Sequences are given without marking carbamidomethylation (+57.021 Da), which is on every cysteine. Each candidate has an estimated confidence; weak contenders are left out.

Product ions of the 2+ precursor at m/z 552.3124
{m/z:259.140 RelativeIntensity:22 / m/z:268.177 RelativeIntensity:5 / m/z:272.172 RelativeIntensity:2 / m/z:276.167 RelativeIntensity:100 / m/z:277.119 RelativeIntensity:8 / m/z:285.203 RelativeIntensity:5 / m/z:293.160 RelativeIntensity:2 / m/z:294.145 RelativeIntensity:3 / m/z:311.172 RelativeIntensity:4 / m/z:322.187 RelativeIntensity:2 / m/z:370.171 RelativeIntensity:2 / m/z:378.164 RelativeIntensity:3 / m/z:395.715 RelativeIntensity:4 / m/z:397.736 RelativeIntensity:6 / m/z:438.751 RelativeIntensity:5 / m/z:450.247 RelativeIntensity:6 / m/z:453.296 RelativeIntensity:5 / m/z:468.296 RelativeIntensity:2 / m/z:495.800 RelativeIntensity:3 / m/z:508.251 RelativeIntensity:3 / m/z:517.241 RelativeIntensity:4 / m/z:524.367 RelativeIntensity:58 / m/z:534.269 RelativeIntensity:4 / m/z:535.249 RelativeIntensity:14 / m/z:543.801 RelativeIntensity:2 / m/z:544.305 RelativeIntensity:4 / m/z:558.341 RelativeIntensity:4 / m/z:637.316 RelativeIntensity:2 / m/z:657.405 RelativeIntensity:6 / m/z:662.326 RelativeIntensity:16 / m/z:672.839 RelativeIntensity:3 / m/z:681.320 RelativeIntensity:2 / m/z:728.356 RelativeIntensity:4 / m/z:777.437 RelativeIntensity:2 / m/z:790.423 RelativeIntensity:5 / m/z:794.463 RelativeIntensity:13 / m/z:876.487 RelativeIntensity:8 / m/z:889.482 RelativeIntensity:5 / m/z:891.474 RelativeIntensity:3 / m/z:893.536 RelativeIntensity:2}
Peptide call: TLVKPDAGFR
Match confidence: highly likely
PTMs: none
Precursor mass error: -2.9 ppm
Share of listed intensity explained: 11%
Cleavages seen: 5 of 9
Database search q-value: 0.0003
Protein: Prolyl oligopeptidase family serine peptidase (HNV28_35575, A0A7Y4IQS5)
Organism: Myxococcus xanthus
Precursor neutral mass: 1102.610 Da
Stretches of unproven order: T1-L2, P5-D6, A7-G8, F9-R10
Assignments:
- 322.187: y2
- 395.715: y7++
- 450.247: y4
- 543.801: parent-NH3++
- 662.326: y6
- 790.423: y7
- 889.482: y8
Looks chimeric with: NPVHVLQAAR, charge 2, m/z 552.82; its peaks: b3 311.172, y6 657.405, y7 794.463, y8 893.536

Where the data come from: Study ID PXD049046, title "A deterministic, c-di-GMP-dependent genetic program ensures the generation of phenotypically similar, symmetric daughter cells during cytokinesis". The sample was taken from Myxococcus xanthus. Proteolysis: trypsin. Measured on Orbitrap Exploris 480 (HCD).